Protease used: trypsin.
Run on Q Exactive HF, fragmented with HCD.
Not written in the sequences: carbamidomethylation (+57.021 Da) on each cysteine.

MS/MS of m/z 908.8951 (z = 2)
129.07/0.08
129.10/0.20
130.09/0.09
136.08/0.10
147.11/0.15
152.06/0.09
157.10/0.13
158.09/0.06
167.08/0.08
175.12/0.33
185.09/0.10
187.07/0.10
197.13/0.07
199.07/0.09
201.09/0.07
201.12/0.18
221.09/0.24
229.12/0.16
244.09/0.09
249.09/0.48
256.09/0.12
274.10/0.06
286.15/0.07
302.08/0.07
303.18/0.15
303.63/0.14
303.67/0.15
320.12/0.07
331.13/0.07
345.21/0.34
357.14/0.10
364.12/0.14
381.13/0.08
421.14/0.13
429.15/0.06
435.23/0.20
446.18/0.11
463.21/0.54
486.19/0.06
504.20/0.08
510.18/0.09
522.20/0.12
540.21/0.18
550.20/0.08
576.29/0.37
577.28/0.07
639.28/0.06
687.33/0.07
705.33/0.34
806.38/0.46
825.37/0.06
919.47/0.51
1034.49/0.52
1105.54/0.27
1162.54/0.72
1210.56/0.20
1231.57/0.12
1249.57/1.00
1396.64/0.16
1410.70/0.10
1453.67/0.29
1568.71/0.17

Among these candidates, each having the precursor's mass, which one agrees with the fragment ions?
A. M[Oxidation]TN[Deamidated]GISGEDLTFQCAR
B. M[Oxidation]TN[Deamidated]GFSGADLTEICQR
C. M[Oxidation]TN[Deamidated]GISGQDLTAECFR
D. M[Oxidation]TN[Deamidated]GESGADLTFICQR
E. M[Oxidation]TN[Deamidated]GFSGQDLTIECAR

Option B: M[Oxidation]TN[Deamidated]GFSGADLTEICQR. Matching b and y ions: 7 for A, 17 for B, 7 for C, 10 for D and 10 for E.

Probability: 0.99
What each peak is: 129.07 internal-GA; 158.09 y1-NH3; 175.12 y1; 185.09 b2-CH4SO; 187.07 internal-AD; 201.12 internal-DL-CO; 221.09 a2; 229.12 internal-DL; 244.09 internal-GAD; 249.09 b2; 256.09 internal-TN[Deamidated]G-H2O; 274.10 internal-TN[Deamidated]G; 286.15 y2-NH3; 303.18 y2; 320.12 internal-N[Deamidated]GF; 331.13 internal-SGAD; 357.14 b4-CH4SO; 364.12 b3; 421.14 b4; 446.18 y3-NH3; 463.21 y3; 550.20 b5-H2O; 576.29 y4; 687.33 y5-H2O; 705.33 y5; 806.38 y6; 919.47 y7; 1034.49 y8; 1105.54 y9; 1162.54 y10; 1231.57 y11-H2O; 1249.57 y11; 1396.64 y12; 1453.67 y13; 1568.71 y14